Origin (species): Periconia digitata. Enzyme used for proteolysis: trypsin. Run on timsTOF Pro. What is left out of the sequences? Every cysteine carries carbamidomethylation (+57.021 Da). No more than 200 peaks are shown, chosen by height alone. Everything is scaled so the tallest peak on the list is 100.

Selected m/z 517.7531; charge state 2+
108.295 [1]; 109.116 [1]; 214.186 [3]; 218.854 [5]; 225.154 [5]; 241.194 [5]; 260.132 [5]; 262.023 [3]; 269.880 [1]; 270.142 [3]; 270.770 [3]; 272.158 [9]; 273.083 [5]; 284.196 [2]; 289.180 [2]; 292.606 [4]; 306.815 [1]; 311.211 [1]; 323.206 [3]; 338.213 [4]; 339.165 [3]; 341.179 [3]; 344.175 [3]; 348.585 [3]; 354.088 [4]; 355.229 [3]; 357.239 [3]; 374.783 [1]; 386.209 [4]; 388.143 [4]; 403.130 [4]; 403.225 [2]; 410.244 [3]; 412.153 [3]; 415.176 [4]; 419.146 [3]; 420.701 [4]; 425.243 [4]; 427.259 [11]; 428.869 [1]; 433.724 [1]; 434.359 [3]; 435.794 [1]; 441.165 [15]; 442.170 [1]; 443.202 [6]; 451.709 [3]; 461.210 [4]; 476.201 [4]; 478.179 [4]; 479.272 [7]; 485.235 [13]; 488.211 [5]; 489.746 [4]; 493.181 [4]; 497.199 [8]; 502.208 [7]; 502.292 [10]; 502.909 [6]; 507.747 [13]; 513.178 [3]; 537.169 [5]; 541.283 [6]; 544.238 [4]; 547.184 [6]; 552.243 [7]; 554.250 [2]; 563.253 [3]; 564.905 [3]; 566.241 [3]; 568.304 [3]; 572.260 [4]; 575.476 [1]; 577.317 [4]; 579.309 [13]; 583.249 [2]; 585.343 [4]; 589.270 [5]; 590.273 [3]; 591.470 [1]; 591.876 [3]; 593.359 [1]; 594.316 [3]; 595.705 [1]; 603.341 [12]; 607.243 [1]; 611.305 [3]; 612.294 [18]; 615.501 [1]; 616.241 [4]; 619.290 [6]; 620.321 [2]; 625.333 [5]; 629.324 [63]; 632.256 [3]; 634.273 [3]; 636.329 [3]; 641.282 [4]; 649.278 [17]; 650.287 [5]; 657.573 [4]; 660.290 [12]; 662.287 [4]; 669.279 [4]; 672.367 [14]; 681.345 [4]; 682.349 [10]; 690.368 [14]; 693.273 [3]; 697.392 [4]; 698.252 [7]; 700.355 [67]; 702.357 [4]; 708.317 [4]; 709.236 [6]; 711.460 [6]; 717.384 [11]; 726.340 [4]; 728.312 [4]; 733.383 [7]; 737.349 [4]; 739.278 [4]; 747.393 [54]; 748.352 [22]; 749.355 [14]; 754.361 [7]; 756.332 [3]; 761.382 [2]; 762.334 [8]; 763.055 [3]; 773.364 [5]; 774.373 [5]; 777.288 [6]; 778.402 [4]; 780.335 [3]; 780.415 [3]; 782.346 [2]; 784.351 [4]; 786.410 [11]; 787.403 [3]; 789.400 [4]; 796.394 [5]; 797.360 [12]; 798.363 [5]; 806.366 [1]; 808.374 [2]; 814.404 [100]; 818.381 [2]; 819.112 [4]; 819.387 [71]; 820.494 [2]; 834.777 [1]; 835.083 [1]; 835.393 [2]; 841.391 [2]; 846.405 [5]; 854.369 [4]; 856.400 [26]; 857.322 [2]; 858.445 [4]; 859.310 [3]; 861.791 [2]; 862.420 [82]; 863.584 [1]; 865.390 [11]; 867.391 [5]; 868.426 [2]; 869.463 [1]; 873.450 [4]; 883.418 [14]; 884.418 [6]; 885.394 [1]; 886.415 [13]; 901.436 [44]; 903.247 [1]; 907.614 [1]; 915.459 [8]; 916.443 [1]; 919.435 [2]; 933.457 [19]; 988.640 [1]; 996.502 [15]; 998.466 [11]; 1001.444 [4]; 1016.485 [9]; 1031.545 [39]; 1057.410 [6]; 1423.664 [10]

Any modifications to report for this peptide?
Negative.

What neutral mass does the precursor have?
That works out to 1033.492 Da: (m/z − 1.00728) × 2.

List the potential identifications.
#1 TADGSTVLDR (confidence 0.99)

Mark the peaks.
403.225 is y3; 502.292 is y4; 603.341 is y5; 690.368 is y6; 747.393 is y7; 862.420 is y8; 933.457 is y9; 672.367 is y6-H2O

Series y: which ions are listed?
y3, y4, y5, y6, y7, y8 and y9.

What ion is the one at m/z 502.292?
Ion: y4. m/z: 502.292. Corresponds to the last 4 residues (VLDR), charge 1+.

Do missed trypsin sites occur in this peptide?
No.

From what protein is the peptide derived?
COP9 signalosome complex subunit 4 (PDIGIT_LOCUS2306, A0A9W4XLB5), residues 293 to 302.